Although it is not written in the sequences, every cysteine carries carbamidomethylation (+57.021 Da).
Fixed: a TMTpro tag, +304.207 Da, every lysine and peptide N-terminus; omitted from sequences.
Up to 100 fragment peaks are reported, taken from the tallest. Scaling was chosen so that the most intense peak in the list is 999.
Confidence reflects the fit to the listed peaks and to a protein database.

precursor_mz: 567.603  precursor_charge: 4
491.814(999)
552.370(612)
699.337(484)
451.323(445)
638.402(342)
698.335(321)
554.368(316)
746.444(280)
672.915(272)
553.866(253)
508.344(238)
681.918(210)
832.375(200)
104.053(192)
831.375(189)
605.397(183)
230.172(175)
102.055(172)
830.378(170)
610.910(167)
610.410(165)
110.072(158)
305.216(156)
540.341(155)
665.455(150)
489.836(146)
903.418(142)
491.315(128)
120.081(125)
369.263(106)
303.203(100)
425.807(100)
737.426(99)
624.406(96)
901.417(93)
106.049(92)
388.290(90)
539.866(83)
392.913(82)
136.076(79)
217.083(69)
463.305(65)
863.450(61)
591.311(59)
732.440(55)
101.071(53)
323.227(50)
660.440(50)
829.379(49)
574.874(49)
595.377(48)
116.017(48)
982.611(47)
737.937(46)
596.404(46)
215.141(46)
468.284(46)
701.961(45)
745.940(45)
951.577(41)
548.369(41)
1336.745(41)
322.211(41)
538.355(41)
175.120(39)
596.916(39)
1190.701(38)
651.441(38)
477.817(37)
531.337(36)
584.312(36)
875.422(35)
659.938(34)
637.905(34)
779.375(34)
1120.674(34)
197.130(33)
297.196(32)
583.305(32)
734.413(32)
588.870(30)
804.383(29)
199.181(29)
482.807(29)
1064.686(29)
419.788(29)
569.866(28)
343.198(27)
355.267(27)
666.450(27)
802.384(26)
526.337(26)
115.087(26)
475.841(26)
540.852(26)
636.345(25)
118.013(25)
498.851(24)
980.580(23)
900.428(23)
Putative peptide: KLQQLVTENPGK (confidence 90%)
Mods: only the fixed ones; Explained intensity: 26%; Protein match: Nucleotidyltransferase MB21D2 (Mb21d2, Q8C525); Residues: 394-405; Protein's organism: Mus musculus; Measured neutral mass: 2266.383 Da
Marked peaks:
451.323 → y1
508.344 → y2
605.397 → y3
303.203 → y3 2+
369.263 → b1 2+
425.807 → b2 2+
489.836 → b3 2+
553.866 → b4 2+
610.410 → b5 2+
659.938 → b6 2+
491.315 → y2-NH3
701.961 → b7-NH3 2+
101.071 → immonium Q
102.055 → immonium E
305.216 → intact tag
554.368 → b4 2+ isotope
610.910 → b5 2+ isotope
660.440 → b6 2+ isotope

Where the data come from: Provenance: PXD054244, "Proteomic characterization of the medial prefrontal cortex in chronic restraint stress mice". The analysed material came from Mus musculus. Sample conditions: material: medial prefrontal cortex. Digested with trypsin. Data were collected on Orbitrap Fusion Lumos.